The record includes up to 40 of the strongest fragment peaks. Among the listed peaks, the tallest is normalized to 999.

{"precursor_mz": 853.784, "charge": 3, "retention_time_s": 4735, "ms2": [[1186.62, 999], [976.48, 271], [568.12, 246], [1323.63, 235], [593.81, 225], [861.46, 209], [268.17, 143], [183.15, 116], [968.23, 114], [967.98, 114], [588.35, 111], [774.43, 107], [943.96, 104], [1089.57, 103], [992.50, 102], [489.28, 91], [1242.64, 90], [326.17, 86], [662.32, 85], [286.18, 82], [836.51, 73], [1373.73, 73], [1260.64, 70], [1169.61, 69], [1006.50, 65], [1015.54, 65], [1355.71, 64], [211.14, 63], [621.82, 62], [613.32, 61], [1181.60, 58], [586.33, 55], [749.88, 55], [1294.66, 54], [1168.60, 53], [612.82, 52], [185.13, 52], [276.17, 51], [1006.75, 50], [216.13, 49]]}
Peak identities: 183.15 is internal LP-CO, 211.14 is internal LP, 216.13 is b2, 276.17 is y2, 326.17 is internal PLD, 489.28 is y4, 588.35 is y5, 593.81 is y10(2+), 621.82 is b13-H2O(2+), 774.43 is y6, 861.46 is y7, 976.48 is y8, 1015.54 is b10, 1089.57 is y9, 1168.60 is y10-H2O, 1169.61 is y10-NH3, 1186.62 is y10, 1242.64 is b13-H2O, 1260.64 is b13, 1355.71 is b14-H2O, 1373.73 is b14
Top candidate: SKELGSSVNLGTSLPLDSWVNVTR - 0.90
Elemental formula: C111H183N31O38
Theoretical neutral mass: 2558.3340 Da
Intensity explained: 63%
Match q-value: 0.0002
Protein match: Ubiquitin carboxyl-terminal hydrolase 54 (Usp54, Q8BL06)
Location: 1194-1217
Observed mass: 2558.330 Da

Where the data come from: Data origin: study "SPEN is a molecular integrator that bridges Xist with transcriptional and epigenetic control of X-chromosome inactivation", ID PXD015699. The analysed material came from Mus musculus. Experimental condition: material: nuclear extract; extract: GFP-trap immunoprecipitate. The proteins were cleaved with trypsin. Instrument = Q Exactive HF-X; fragmentation = HCD.